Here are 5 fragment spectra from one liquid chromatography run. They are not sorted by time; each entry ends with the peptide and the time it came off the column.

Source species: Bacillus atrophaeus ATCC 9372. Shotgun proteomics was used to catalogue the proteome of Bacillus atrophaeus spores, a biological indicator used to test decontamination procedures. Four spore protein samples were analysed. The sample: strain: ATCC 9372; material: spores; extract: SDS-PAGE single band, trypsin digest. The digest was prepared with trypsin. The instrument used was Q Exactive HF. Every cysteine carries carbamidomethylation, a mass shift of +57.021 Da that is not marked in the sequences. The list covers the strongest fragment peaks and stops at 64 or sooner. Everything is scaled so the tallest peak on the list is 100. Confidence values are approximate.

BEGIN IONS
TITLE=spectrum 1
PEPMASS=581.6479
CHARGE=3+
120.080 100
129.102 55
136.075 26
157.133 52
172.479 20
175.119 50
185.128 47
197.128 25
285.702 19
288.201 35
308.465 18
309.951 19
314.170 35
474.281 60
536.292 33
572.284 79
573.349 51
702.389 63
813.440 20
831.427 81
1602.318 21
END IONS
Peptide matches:
#1 ALEIVESGIEEVWIR (secure, 99%)
Fragment assignments:
ion	m/z
a2	157.133
y1	175.119
b2	185.128
y2	288.201
b3	314.170
y3	474.281
y4	573.349
y5	702.389
y6	831.427
Retention time: 115.7 min

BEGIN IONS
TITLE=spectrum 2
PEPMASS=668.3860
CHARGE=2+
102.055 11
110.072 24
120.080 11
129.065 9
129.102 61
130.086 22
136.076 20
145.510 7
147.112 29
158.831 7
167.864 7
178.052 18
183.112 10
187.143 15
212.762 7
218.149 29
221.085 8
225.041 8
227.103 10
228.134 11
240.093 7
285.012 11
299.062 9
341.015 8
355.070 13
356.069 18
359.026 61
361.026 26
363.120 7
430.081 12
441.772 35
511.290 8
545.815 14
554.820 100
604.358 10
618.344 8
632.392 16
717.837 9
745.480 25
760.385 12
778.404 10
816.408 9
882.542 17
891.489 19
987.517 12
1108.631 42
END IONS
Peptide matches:
#1 GAVPEHLTSLIAK (secure, 99%)
Fragment assignments:
ion	m/z
imm E	102.055
imm H	110.072
b2	129.065
y1-H2O	129.102
y1-NH3	130.086
y1	147.112
y2	218.149
internal-PE	227.103
b3	228.134
y8++	441.772
y10-H2O++	545.815
y10++	554.820
y11++	604.358
y6	632.392
y7	745.480
y8	882.542
b10-H2O	987.517
y10	1108.631
Retention time: 71.8 min

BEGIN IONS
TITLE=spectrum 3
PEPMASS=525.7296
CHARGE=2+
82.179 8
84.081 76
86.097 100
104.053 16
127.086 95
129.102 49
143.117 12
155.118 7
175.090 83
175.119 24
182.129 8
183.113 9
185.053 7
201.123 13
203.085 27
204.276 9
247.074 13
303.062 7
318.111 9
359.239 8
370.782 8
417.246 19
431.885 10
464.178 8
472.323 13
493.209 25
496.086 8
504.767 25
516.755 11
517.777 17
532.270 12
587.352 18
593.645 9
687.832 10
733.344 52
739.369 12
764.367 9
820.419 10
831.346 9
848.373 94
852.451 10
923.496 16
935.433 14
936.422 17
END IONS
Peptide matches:
#1 AMDSNDLER (secure, 99%)
Fragment assignments:
ion	m/z
imm L/I	86.097
imm M	104.053
a2	175.090
y1	175.119
b2	203.085
internal-MD	247.074
b3	318.111
y3	417.246
y4	532.270
y6	733.344
y7-NH3	831.346
y7	848.373
Retention time: 34.3 min

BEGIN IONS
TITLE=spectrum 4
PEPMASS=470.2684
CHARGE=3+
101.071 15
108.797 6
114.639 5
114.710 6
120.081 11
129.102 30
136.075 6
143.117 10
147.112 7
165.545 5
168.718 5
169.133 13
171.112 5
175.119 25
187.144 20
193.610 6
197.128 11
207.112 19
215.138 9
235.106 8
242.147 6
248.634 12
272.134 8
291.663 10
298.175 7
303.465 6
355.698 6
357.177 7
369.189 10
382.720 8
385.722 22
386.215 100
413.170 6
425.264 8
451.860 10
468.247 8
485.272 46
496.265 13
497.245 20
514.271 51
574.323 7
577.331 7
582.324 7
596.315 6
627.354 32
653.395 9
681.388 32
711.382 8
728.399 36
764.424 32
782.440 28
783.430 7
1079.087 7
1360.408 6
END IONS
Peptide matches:
#1 KNELPVTIQPNR (secure, 99%)
Fragment assignments:
ion	m/z
imm Q	101.071
internal-PV-CO	169.133
y1	175.119
internal-TI-CO	187.144
y3++	193.610
internal-PV	197.128
internal-TI	215.138
internal-IQ	242.147
y2-NH3	272.134
b5++	291.663
internal-PVT	298.175
y6-H2O++	355.698
internal-NEL	357.177
y3-NH3	369.189
b7-H2O++	382.720
y3	386.215
b4-NH3	468.247
b4	485.272
y4-NH3	497.245
y4	514.271
b5	582.324
y5	627.354
a6	653.395
b6	681.388
y6-NH3	711.382
y6	728.399
b7-H2O	764.424
b7	782.440
Retention time: 53.9 min

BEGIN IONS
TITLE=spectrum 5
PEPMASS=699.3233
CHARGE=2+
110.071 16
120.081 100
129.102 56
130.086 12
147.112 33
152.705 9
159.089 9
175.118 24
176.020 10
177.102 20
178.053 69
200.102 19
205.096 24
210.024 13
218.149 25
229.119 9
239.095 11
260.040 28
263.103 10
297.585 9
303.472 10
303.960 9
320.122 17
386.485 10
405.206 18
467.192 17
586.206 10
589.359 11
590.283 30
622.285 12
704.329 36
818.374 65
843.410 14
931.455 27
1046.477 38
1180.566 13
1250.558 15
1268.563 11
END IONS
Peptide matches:
#1 FGFDLNNGQTER (secure, 99%)
Fragment assignments:
ion	m/z
imm F	120.081
y1	175.118
a2	177.102
b2	205.096
internal-DL	229.119
internal-FD	263.103
internal-GFD	320.122
y3	405.206
b4	467.192
y5	590.283
y6	704.329
y7	818.374
y8	931.455
y9	1046.477
y11	1250.558
Retention time: 81.3 min